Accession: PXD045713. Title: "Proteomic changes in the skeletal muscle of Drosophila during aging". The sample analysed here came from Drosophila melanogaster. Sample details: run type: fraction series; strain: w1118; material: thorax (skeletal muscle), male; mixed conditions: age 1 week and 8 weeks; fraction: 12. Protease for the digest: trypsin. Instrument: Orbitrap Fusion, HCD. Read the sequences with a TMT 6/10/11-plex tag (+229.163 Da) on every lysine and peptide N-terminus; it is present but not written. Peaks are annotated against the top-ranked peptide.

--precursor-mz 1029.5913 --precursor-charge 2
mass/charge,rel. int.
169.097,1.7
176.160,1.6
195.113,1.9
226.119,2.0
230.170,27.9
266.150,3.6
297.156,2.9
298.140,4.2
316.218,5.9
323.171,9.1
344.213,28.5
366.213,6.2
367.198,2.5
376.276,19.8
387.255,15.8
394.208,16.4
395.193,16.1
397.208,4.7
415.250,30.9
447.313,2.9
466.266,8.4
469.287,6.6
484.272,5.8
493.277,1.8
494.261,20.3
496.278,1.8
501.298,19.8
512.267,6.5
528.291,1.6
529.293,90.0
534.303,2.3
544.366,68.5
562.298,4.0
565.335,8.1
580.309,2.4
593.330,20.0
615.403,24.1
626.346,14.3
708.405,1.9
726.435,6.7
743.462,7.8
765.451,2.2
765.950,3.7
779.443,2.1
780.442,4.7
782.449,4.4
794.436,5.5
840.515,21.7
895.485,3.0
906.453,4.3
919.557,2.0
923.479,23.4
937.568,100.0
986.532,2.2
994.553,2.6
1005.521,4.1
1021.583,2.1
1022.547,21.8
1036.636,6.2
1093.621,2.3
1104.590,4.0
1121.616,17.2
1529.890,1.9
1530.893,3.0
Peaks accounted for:
m/z 376.276: y1 +K
m/z 447.313: y2 +A
m/z 544.366: y3 +P
m/z 615.403: y4 +A
m/z 743.462: y5 +Q
m/z 840.515: y6 +P
m/z 937.568: y7 +P
m/z 1036.636: y8 +V
m/z 1529.890: y13
m/z 765.451: y13^2
m/z 344.213: b1 +N
m/z 415.250: b2 +A
m/z 529.293: b3 +N
m/z 626.346: b4 +P
m/z 794.436: b6 +PA
m/z 923.479: b7 +E
m/z 1022.547: b8 +V
m/z 1121.616: b9 +V
m/z 726.435: y5-17
m/z 708.405: y12-17^2
m/z 512.267: b3-17
m/z 906.453: b7-17
m/z 1005.521: b8-17
m/z 1104.590: b9-17
m/z 316.218: a1
m/z 387.255: a2
m/z 501.298: a3
m/z 895.485: a7
m/z 994.553: a8
m/z 1093.621: a9
m/z 169.097: internal-PA
m/z 195.113: internal-PP
m/z 226.119: internal-PQ
m/z 266.150: internal-PPA
m/z 297.156: internal-PQA
m/z 298.140: internal-PAE
m/z 323.171: internal-PPQ
m/z 394.208: internal-PPQA
m/z 395.193: internal-PPAE
m/z 397.208: internal-PAEV
m/z 494.261: internal-PPAEV
m/z 496.278: internal-PAEVV
m/z 562.298: internal-PPQAPA
m/z 593.330: internal-PPAEVV
m/z 230.170: whole tag
m/z 765.950: y13^2+i
m/z 1530.893: y13+i
First choice: NANPPAEVVPPQAPAK
Confidence: 99%
PTMs: only the fixed ones
Elemental formula: C87[13C]8H154N22[15N]2O26
Calculated monoisotopic mass: 2057.1675 Da
Precursor mass error: +0.3 ppm
Explained intensity: 92%
Source protein: NADH dehydrogenase [ubiquinone] iron-sulfur protein 3, mitochondrial (ND-30, Q9VZU4)
Position in protein: 249-264
Species: Drosophila melanogaster
Neutral mass: 2057.168 Da